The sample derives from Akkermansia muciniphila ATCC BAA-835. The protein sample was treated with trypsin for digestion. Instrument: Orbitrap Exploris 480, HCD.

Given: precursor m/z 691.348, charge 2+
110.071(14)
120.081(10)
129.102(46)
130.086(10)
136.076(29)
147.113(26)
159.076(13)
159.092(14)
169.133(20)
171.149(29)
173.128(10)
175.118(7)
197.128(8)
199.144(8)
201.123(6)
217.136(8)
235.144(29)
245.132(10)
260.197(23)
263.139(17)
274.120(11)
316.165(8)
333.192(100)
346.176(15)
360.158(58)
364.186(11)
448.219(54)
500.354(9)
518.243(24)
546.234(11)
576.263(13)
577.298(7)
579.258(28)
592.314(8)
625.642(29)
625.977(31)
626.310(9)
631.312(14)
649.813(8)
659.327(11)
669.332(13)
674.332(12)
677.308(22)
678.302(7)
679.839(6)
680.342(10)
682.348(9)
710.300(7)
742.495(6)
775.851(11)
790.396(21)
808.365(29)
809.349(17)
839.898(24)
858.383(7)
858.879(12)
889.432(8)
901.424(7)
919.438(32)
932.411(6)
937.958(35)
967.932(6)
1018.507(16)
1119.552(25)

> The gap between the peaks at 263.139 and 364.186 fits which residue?
The spacing comes out at 101.047. That corresponds to threonine (T), residue mass 101.048.

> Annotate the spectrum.
147.113 [y_1 +K], 576.263 [y_5], 677.308 [y_6 +T], 790.396 [y_7 +I], 919.438 [y_8 +E], 1018.507 [y_9 +V], 1119.552 [y_10 +T], 263.139 [b_2 +VY], 364.186 [b_3 +T], 129.102 [y_1-H2O], 130.086 [y_1-NH3], 901.424 [y_8-H2O], 245.132 [b_2-H2O], 346.176 [b_3-H2O], 235.144 [a_2], 136.076 [Y immonium]

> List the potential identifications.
{"VYTVEITGDEQK": "near certain"}

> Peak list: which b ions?
b2 and b3.

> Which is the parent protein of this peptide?
Uncharacterized protein (Amuc_0533, B2UP01), residues 55 to 66.

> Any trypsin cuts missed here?
Missed sites: 0.